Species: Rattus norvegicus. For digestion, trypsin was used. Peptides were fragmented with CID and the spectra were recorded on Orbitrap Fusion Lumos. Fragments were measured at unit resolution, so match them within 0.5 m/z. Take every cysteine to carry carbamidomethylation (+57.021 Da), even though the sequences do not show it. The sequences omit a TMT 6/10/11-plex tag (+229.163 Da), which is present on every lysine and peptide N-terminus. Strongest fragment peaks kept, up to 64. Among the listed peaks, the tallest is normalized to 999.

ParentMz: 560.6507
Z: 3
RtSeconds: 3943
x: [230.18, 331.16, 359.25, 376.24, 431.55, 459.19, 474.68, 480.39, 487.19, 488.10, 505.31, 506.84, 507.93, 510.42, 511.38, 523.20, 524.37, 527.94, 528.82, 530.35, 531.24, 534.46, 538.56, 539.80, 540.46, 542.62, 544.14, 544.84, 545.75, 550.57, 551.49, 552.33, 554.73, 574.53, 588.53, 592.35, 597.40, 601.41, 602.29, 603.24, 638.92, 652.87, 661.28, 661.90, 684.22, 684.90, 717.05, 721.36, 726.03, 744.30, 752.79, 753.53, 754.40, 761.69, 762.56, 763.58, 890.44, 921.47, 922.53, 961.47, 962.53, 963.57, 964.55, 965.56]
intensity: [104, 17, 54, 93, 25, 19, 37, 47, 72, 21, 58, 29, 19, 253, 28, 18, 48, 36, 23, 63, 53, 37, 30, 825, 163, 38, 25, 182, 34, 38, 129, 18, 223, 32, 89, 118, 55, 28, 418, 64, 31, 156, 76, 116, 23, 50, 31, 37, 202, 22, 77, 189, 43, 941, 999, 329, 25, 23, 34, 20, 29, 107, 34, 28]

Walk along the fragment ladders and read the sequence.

A neutral mass of 1678.930 Da follows from the precursor at m/z 560.6507 with charge 3+.

y series, read from the C-terminus, beginning at water plus a proton (19.018):
y1 376.24: +357.22 = K(+229.16)
y2 505.31: +129.07 = E
y3 592.35: +87.04 = S
y4 721.36: +129.01 = E
The gap from the last y ion to the whole peptide (MH+) is 958.58, which corresponds to a gap that this step does not resolve

Here is the b series, read from the N-terminus and starting from a proton (1.007):
b2 487.19: +486.18 = perhaps A + W, or C(+57.02) + P, or E + Q, or R + T, after taking off the terminal +229.16 (order unknown)
b3 602.29: +115.10 = D

Across the two ladders, b 602.29 to the complement of y 721.36: 357.29 = K(+229.16)

That gives [486.18 Da]DKESEK; these steps do not settle the rest.

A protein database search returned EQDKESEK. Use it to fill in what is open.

- [TMT6plex]-EQ: calculated 486.264, observed 486.18
The whole peptide comes to 1678.935 Da, against 1678.930 measured.

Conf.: 0.99
Assignments:
| m/z | ion |
|---|---|
| 331.16 | a1 |
| 376.24 | y1 |
| 480.39 | b4++ |
| 487.19 | b2 |
| 488.10 | b2 iso1 |
| 505.31 | y2 |
| 539.80 | y5++ |
| 544.84 | b5++ |
| 554.73 | parent-H2O+++ |
| 588.53 | b6++ or y6-H2O++ |
| 592.35 | y3 |
| 597.40 | y6++ |
| 602.29 | b3 |
| 603.24 | b3 iso1 |
| 721.36 | y4 |